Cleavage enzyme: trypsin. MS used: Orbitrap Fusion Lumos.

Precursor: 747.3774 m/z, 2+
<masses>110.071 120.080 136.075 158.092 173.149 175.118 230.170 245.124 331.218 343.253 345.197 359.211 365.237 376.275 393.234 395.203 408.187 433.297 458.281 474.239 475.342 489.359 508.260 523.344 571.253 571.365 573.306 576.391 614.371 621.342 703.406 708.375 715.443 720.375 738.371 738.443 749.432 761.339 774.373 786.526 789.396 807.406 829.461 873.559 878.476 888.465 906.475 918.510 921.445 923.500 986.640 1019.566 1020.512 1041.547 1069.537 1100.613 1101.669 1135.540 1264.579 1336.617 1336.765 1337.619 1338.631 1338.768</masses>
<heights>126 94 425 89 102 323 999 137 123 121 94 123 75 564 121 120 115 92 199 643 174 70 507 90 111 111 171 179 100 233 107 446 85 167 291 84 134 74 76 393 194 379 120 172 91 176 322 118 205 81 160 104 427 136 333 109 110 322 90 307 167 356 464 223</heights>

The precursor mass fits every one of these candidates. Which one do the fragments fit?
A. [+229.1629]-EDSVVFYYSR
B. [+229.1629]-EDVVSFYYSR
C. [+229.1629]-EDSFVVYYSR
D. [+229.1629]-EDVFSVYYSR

The answer is D.

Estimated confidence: almost certain
Fragment assignments: {"y1": 175.118, "y6": 774.373, "y7": 921.445, "y8": 1020.512, "y9": 1135.540, "b1": 359.211, "b2": 474.239, "b3": 573.306, "b4": 720.375, "b5": 807.406, "b6": 906.475, "b7": 1069.537, "y1-NH3": 158.092, "y2-NH3": 245.124, "y3-NH3": 408.187, "y4-NH3": 571.253, "b5-H2O": 789.396, "b6-H2O": 888.465, "a1": 331.218, "a6": 878.476, "a7": 1041.547, "precursor-H2O^2": 738.371, "Imm-F": 120.080, "Imm-Y": 136.075, "intact tag": 230.170}